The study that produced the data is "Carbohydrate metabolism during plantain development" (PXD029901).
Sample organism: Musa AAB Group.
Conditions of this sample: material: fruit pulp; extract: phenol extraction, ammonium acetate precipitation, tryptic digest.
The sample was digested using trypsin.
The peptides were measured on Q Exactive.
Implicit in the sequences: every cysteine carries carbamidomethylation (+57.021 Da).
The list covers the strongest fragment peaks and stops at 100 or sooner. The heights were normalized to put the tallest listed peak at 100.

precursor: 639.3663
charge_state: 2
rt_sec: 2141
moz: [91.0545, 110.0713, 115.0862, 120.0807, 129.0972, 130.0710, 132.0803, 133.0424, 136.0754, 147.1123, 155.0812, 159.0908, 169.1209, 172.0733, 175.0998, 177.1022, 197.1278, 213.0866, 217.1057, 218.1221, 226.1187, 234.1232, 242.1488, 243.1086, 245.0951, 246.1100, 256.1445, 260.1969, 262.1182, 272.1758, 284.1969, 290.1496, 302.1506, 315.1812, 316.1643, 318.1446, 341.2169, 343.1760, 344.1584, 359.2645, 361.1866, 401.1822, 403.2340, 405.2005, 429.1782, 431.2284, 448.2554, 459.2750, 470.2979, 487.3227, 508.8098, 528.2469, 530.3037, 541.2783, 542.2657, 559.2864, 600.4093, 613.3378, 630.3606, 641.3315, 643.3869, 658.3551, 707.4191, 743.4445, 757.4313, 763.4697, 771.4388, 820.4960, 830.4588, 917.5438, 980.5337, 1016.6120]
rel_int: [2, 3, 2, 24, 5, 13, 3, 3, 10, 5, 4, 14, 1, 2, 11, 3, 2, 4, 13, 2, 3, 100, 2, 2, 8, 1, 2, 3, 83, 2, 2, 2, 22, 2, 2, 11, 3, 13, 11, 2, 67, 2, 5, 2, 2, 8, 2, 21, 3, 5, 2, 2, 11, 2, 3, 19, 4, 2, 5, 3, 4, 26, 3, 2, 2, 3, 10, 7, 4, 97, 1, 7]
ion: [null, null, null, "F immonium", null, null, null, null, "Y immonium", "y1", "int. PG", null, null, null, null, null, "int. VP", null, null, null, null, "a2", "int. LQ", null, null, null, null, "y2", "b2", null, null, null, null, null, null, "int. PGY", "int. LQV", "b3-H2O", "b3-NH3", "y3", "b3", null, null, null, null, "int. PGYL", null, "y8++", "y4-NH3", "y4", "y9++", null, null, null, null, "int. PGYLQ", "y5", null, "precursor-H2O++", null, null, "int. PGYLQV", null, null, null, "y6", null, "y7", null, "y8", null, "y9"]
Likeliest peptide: NFVPGYLQVIK (confident)
Formula: C62H96N14O15